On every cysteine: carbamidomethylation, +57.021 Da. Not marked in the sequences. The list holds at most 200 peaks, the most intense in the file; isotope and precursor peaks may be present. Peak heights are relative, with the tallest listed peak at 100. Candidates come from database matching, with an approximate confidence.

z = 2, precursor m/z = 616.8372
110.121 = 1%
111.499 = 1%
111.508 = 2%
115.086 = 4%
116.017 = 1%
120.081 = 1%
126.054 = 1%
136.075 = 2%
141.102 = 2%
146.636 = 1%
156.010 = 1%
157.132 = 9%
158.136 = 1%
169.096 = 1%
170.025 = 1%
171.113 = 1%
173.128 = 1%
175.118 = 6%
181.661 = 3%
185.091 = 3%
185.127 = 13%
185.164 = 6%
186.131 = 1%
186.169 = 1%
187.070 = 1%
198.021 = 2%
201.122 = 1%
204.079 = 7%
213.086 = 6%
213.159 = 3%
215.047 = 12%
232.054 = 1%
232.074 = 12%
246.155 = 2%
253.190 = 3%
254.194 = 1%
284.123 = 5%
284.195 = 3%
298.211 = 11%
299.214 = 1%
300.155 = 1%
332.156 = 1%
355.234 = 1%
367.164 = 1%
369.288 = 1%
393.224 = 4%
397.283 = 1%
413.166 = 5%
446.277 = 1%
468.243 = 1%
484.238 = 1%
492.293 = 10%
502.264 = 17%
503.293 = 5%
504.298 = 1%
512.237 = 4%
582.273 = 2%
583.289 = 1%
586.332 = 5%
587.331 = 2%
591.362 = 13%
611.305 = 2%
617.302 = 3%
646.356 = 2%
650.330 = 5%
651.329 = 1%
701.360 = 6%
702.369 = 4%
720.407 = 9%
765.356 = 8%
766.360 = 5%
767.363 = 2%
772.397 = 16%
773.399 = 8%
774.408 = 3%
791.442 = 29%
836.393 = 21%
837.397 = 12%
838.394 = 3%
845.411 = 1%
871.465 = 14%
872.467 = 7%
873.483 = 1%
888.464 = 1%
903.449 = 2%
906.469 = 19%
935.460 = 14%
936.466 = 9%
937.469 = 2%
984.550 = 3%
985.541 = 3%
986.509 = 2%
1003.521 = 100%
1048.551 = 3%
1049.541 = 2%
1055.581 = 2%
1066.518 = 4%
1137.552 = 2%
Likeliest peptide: LAIVADM(+15.99)GSLAR
Confidence: very strong, 99%
Mods: oxidation on M7
Molecular formula: C52H93N15O17S
Calculated mass: 1231.6595 Da
Precursor error: +0.3 ppm
Backbone bonds with an ion: 9 of 11
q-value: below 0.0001
From protein: Possible enoyl-CoA hydratase EchA21 (Enoyl hydrase) (Unsaturated acyl-CoA hydratase) (Crotonase) (echA21, P75019)
Residues the ladder does not order: L1-A2, S9-L10
Fragment assignments: 836.393 [y_8] | 772.397 [y_8-CH4SO] | 935.460 [y_9] | 871.465 [y_9-CH4SO] | 185.127 [b_2] | 837.397 [y_8 isotope] | 298.211 [b_3] | 157.132 [a_2] | 936.466 [y_9 isotope] | 765.356 [y_7] | 773.399 [y_8-CH4SO isotope] | 872.467 [y_9-CH4SO isotope] | 701.360 [y_7-CH4SO] | 175.118 [y_1] | 650.330 [y_6] | 503.293 [y_5] | 766.360 [y_7 isotope] | 586.332 [y_6-CH4SO] | 702.369 [y_7-CH4SO isotope] | 774.408 [y_8-CH4SO 2nd isotope] | 1048.551 [y_10] | 838.394 [y_8 2nd isotope] | 984.550 [y_10-CH4SO] | 284.195 [AIV internal] | 937.469 [y_9 2nd isotope] | 246.155 [y_2] | 767.363 [y_7 2nd isotope] | 587.331 [y_6-CH4SO isotope] | 1055.581 [y_11-CH4SO] | 369.288 [a_4] | 299.214 [b_3 isotope] | 651.329 [y_6 isotope] | 468.243 [y_9++] | 397.283 [b_4] | 355.234 [AIVA internal] | 504.298 [y_5 isotope] | 446.277 [y_4] | 158.136 [a_2 isotope] | 186.131 [b_2 isotope]

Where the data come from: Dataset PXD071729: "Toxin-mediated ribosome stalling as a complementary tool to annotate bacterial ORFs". The sample was sourced from Mycobacterium tuberculosis H37Rv. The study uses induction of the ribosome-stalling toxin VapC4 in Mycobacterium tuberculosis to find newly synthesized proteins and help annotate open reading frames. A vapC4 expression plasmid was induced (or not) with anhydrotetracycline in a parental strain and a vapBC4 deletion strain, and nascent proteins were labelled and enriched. Proteins were digested with trypsin. MS instrument: Orbitrap Eclipse.